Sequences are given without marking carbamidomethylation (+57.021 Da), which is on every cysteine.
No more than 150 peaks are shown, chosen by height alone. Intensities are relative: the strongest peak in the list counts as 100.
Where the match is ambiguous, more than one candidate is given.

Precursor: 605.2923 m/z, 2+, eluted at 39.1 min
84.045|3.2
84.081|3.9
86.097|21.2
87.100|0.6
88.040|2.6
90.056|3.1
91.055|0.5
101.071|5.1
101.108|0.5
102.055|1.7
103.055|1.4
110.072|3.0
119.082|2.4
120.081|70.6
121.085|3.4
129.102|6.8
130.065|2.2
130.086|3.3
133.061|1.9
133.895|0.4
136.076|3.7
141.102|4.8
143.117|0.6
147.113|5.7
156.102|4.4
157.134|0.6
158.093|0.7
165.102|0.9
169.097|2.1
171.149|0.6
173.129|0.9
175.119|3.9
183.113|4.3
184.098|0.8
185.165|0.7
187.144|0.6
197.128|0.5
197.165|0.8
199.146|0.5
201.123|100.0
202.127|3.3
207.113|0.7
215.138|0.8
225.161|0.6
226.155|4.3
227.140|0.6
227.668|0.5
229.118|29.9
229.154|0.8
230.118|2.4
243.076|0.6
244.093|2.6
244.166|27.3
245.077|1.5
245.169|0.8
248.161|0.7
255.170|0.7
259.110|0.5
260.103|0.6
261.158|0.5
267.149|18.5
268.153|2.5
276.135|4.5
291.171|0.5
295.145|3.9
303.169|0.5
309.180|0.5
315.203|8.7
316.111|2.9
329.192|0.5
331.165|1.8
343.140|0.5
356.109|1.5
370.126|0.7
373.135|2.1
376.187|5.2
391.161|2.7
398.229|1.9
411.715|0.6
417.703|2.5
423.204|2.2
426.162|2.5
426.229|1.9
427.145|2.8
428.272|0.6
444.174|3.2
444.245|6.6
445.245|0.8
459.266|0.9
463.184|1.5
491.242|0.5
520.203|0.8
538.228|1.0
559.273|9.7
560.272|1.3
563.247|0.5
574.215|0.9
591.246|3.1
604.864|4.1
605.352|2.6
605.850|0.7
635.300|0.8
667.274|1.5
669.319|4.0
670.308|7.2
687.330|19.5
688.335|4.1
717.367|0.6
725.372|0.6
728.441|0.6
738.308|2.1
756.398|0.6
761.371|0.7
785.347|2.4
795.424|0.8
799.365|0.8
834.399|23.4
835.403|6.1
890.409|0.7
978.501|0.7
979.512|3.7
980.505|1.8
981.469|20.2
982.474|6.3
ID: DIFFQDEAPK
Est. probability: 99%
Mods: none
Chemical formula: C56H80N12O18
Theoretical neutral mass: 1208.5714 Da
Mass error: -1.1 ppm
Explained intensity: 83%
Backbone bonds with an ion: 8 of 9
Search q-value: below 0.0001
From protein: succinate dehydrogenase (sdhB, Q1D6J0)
Position in protein: 253-262
Organism: Myxococcus xanthus
Ions assigned: 84.045 imm E-H2O; 84.081 imm K-NH3; 86.097 imm L/I; 87.100 imm L/I+i; 88.040 a1; 101.071 imm Q; 101.108 imm K; 102.055 imm E; 120.081 imm F; 121.085 imm F+i; 129.102 y1-H2O; 130.086 y1-NH3; 141.102 int(AP-CO); 147.113 y1; 169.097 int(AP); 201.123 a2; 202.127 a2+i; 226.155 y2-H2O; 227.140 y2-NH3; 229.118 b2; 244.093 int(QD); 244.166 y2; 245.077 int(DE); 245.169 y2+i; 261.158 int(IF); 267.149 int(FF-CO); 268.153 int(FF-CO)+i; 276.135 int(FQ); 295.145 int(FF); 315.203 y3; 316.111 int(DEA); 373.135 int(QDE); 376.187 b3; 391.161 int(FQD); 417.703 y7(2+); 423.204 int(FFQ); 444.174 int(QDEA); 444.245 y4; 445.245 y4+i; 491.242 y8(2+); 520.203 int(FQDE); 538.228 int(FFQD); 559.273 y5; 560.272 y5+i; 669.319 y6-H2O; 670.308 y6-NH3; 687.330 y6; 688.335 y6+i; 834.399 y7; 835.403 y7+i; 981.469 y8; 982.474 y8+i

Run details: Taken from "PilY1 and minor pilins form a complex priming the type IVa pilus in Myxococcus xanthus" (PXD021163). The sample under study is from Myxococcus xanthus DK 1622. Sample conditions: strain: DK1622 derivative. enzyme=trypsin. MS/MS acquired on Q Exactive.